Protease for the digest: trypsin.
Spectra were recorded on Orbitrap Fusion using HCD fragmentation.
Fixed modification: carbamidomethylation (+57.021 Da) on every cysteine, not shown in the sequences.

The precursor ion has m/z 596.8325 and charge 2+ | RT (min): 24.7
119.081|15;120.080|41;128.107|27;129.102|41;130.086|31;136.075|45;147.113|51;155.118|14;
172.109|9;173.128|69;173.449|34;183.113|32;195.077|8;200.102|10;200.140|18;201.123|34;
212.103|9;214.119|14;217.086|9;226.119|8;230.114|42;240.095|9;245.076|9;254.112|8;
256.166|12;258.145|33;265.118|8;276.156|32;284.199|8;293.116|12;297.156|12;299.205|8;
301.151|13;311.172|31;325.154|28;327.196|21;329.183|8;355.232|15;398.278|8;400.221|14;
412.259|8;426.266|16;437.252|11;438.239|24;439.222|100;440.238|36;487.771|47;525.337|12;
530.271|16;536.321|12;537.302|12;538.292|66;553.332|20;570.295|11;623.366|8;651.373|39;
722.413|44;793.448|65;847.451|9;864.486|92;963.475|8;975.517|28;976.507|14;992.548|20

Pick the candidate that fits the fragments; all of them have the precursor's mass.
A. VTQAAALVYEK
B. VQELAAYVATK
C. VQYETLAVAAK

Answer: A (VTQAAALVYEK). How many b and y ions match? 12 for A, 1 for B and 2 for C.

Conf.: 99%
Matched peaks:
y3 439.222
y8 864.486
a2 173.128
y4 538.292
y7 793.448
y1 147.113
y9-H2O^2 487.771
Y immonium 136.075
y6 722.413
int(TQ) 230.114
y1-H2O 129.102
y5 651.373
b2 201.123
y2-H2O 258.145
y2 276.156
b2-H2O 183.113
y1-NH3 130.086
b3-H2O 311.172
y9-NH3 975.517
y9 992.548
int(AAA) 214.119
b4 400.221
int(TQA) 301.151
int(YE) 293.116
int(AAL) 256.166
int(TQ-H2O) 212.103
y8-NH3 847.451
b3 329.183
int(ALV) 284.199
int(YE-CO) 265.118